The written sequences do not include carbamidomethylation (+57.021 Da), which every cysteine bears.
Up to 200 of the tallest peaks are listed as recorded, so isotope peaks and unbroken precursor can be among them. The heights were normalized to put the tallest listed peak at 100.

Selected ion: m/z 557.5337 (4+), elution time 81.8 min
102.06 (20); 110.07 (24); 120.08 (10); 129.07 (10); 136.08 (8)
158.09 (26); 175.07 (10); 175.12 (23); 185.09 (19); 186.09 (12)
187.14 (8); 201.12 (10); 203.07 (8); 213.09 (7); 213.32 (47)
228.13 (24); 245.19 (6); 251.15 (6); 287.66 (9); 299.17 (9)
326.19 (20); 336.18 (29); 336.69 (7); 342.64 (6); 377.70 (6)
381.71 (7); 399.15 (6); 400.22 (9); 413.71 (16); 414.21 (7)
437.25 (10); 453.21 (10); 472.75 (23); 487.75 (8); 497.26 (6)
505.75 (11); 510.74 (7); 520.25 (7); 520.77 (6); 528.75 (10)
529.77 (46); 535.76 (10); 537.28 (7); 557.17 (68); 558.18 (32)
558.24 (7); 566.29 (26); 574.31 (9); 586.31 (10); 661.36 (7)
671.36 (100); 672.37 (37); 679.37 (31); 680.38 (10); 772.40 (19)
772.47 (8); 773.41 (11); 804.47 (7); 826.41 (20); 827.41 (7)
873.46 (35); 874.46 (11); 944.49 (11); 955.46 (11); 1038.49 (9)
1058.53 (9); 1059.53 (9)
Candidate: N[Deamidated]SLHLLM[Oxidation]ETLNATTPHYVR
Estimated probability: 0.98
Elemental formula: C97H155N27O31S | Calculated mass: 2226.1103 Da | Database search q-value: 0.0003 | Protein match: Unconventional myosin-Va (Myo5a, Q99104) | Residues: 641-659 | Taxon: Mus musculus | Observed mass: 2226.106 Da | Order not fixed by the main ion series: N1-S2, L3-H4, Y17-V18
Marked peaks:
m/z 175.12: y1
m/z 437.25: y3
m/z 574.31: y4
m/z 287.66: y4 2+
m/z 671.36: y5
m/z 336.18: y5 2+
m/z 772.40: y6
m/z 873.46: y7
m/z 944.49: y8
m/z 472.75: y8 2+
m/z 1058.53: y9
m/z 529.77: y9 2+
m/z 586.31: y10 2+
m/z 203.07: b2
m/z 453.21: b4
m/z 566.29: b5
m/z 679.37: b6
m/z 826.41: b7
m/z 413.71: b7 2+
m/z 955.46: b8
m/z 528.75: b9 2+
m/z 158.09: y1-NH3
m/z 377.70: y6-H2O 2+
m/z 520.77: y9-H2O 2+
m/z 661.36: b6-H2O
m/z 1038.49: b9-H2O
m/z 175.07: a2
m/z 186.09: NA internal
m/z 201.12: SL internal
m/z 228.13: LN internal
m/z 251.15: LH internal
m/z 299.17: LNA internal
m/z 400.22: TLNA internal
m/z 102.06: E immonium
m/z 110.07: H immonium
m/z 136.08: Y immonium
m/z 336.69: y5 2+ isotope
m/z 414.21: b7 2+ isotope
m/z 672.37: y5 isotope
m/z 680.38: b6 isotope
m/z 773.41: y6 isotope
m/z 827.41: b7 isotope
m/z 874.46: y7 isotope
m/z 1059.53: y9 isotope

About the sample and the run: The sample comes from Mus musculus. Recorded for this sample: material: brain lysate; extract: RNA pulldown eluate (biotin elution). The digesting enzyme was trypsin. The experiment used Q Exactive HF as its mass spectrometer.